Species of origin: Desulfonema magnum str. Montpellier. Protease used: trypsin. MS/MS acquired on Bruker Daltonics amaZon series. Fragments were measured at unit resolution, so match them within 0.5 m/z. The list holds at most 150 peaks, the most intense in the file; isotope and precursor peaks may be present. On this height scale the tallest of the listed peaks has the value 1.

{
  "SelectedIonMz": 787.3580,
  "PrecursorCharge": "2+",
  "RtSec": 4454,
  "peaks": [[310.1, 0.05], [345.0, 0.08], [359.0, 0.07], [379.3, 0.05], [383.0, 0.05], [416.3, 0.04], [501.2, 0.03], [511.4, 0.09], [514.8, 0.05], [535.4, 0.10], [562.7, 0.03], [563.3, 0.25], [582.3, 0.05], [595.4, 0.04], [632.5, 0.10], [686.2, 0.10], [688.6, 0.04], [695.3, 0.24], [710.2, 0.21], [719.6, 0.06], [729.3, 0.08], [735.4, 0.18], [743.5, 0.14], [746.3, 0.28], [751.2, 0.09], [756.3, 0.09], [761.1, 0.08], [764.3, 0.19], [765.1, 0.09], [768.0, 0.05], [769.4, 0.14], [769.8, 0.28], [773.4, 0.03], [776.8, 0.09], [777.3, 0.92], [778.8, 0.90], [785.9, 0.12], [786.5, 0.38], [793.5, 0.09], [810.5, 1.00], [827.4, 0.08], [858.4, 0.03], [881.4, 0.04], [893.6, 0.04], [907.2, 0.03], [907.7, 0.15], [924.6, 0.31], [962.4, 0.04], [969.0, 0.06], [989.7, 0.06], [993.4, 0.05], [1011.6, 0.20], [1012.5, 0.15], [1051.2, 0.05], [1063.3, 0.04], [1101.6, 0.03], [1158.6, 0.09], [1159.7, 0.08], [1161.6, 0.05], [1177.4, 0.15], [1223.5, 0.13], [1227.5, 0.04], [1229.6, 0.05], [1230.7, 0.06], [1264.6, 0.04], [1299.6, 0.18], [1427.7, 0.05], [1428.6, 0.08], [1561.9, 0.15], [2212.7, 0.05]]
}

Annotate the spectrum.
y4: 511.4
y7 +PTT: 810.5
y8 +N: 924.6
y9 +S: 1011.6
y10 +F: 1158.6
y11 +A: 1229.6
b4: 416.3
b5 +F: 563.3
b7 +SN: 764.3
b9 +PT: 962.4
b12 +TNS: 1264.6
b13 +Y: 1427.7
y3-18: 379.3
y5-17: 595.4
y7-17: 793.5
y9-18: 993.4
b7-18: 746.3
a5: 535.4
y12^2 or y6-18: 695.3
p-18^2: 778.8
b7 M+1: 765.1
y9 M+1: 1012.5

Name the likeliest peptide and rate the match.
ALC[Carbamidomethyl]AFSNPTTNSYK
Reliability: high